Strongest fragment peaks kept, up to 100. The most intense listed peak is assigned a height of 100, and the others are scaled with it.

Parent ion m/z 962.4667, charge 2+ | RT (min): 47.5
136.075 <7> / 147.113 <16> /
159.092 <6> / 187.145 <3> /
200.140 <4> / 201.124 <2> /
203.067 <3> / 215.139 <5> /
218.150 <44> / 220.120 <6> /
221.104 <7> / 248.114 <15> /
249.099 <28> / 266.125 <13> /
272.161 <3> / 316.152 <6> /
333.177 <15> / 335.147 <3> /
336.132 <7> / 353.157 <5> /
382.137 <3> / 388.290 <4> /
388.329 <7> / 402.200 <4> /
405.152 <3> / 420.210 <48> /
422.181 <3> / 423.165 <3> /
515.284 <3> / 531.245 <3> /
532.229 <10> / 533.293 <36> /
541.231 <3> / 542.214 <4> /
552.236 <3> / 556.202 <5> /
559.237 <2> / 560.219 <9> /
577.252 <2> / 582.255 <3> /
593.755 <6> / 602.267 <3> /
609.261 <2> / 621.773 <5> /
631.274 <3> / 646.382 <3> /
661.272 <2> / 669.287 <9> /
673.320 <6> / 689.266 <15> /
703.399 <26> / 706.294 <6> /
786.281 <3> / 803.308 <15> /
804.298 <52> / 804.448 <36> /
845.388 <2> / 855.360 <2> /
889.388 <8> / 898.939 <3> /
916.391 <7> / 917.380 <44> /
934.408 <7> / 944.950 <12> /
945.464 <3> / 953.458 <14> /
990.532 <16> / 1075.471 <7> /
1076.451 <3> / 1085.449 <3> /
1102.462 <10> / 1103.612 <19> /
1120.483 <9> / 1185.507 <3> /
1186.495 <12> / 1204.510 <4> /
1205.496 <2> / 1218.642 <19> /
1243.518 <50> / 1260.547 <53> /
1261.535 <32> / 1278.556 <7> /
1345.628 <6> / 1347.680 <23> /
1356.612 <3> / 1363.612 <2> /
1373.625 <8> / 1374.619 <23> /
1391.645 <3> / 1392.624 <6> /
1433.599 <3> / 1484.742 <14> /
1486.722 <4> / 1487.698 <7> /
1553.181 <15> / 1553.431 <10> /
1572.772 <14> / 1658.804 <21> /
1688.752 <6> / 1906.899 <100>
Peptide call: QHSSHEDLWTGIISDAK
Est. probability: 99%
Modified residues: none
Precursor error: +3.4 ppm
Cleavages seen: 15 of 16
Precursor neutral mass: 1922.919 Da
Order taken from the database: Q1-H2
Fragment annotation: 147.113 (y1), 218.150 (y2), 333.177 (y3), 420.210 (y4), 533.293 (y5), 646.382 (y6), 703.399 (y7), 804.448 (y8), 990.532 (y9), 1103.612 (y10), 1218.642 (y11), 1347.680 (y12), 1484.742 (y13), 1658.804 (y15), 266.125 (b2), 353.157 (b3), 577.252 (b5), 706.294 (b6), 934.408 (b8), 1120.483 (b9), 1278.556 (b11), 1391.645 (b12), 200.140 (y2-H2O), 201.124 (y2-NH3), 316.152 (y3-NH3), 402.200 (y4-H2O), 515.284 (y5-H2O), 248.114 (b2-H2O), 249.099 (b2-NH3), 335.147 (b3-H2O), 336.132 (b3-NH3), 422.181 (b4-H2O), 423.165 (b4-NH3), 559.237 (b5-H2O), 560.219 (b5-NH3), 689.266 (b6-NH3), 803.308 (b7-H2O), 804.298 (b7-NH3), 916.391 (b8-H2O), 917.380 (b8-NH3), 552.236 (b9-NH3^2), 1204.510 (b10-NH3), 602.267 (b10-H2O^2), 1260.547 (b11-H2O), 1261.535 (b11-NH3), 1373.625 (b12-H2O), 1374.619 (b12-NH3), 1486.722 (b13-H2O), 1487.698 (b13-NH3), 845.388 (b15-NH3^2), 953.458 (parent-H2O^2), 203.067 (int. SD), 272.161 (int. TGI), 382.137 (int. HED), 159.092 (immonium W)

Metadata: Recorded for this sample: organism: Treponema phagedenis; material: cell pellet. Protein digestion was performed with trypsin. Tandem mass spectra were obtained on Q Exactive.